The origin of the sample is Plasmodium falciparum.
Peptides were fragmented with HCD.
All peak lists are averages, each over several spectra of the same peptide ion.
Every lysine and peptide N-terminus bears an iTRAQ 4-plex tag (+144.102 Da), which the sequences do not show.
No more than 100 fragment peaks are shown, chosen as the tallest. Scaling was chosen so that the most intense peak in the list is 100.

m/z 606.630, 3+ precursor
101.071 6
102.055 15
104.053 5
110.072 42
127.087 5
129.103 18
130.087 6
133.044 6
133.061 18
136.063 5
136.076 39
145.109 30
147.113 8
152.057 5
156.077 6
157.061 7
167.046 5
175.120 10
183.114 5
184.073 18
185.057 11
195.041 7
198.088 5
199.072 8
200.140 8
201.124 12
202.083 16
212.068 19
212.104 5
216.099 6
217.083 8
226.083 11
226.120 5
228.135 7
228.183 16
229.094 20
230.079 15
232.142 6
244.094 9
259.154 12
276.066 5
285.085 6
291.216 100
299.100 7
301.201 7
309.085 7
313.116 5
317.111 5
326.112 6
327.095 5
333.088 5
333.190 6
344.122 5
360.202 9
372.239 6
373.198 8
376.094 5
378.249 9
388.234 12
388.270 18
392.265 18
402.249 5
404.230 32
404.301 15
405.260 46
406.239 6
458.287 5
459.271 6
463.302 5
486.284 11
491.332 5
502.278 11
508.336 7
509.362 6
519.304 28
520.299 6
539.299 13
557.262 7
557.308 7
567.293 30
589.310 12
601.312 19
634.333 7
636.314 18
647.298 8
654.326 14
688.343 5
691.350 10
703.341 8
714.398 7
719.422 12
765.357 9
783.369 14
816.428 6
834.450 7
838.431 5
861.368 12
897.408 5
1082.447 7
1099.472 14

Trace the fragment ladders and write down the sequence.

Precursor neutral mass is 1816.868 Da (m/z 606.630, charge state 3+).

y ions in order from the C-terminus, measured from water plus a proton (19.018):
y1 291.216: +272.198 = K(+144.10)
y2 405.260: +114.044 = N
y3 519.304: +114.044 = N
y5 719.422: +200.118 = a gap, perhaps L/I + S, or T + V
y6 834.450: +115.028 = D
Subtracting the last y ion from MH+: 983.43 = a gap, left open

Here is the b series, read from the N-terminus and starting from a proton (1.007):
b1 232.142: +231.135 = S with the terminal +144.10
b2 333.190: +101.048 = T
b3 404.230: +71.040 = A
b4 567.293: +163.063 = Y
b5 654.326: +87.033 = S
b6 783.369: +129.043 = E
b7 897.408: +114.039 = N
b9 1099.472: +202.064 = a gap, perhaps A + M, or C + V, or D + S

Given the precursor mass, the b ion at 897.408 and the y ion at 834.450 break bonds that are 87.02 apart: S

So far the sequence reads STAYSENSD(200.118 Da)NNK, with masses in place of the unread parts.

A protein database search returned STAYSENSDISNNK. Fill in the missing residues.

The gap of 200.118 is IS, calculated 200.116.
The whole peptide comes to 1816.868 Da, against 1816.868 measured.

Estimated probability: 99%
Peak identities: {"102.055": "imm E", "136.076": "imm Y", "145.109": "whole tag", "232.142": "b1", "291.216": "y1", "299.100": "int. NSD-H2O", "317.111": "int. NSD", "333.190": "b2", "388.234": "y2-NH3", "404.230": "b3", "405.260": "y2", "502.278": "y3-NH3", "519.304": "y3", "520.299": "y3 iso1", "539.299": "a4", "567.293": "b4", "589.310": "y4-NH3", "636.314": "b5-H2O", "654.326": "b5", "719.422": "y5", "765.357": "b6-H2O", "783.369": "b6", "834.450": "y6", "897.408": "b7", "1082.447": "b9-NH3", "1099.472": "b9"}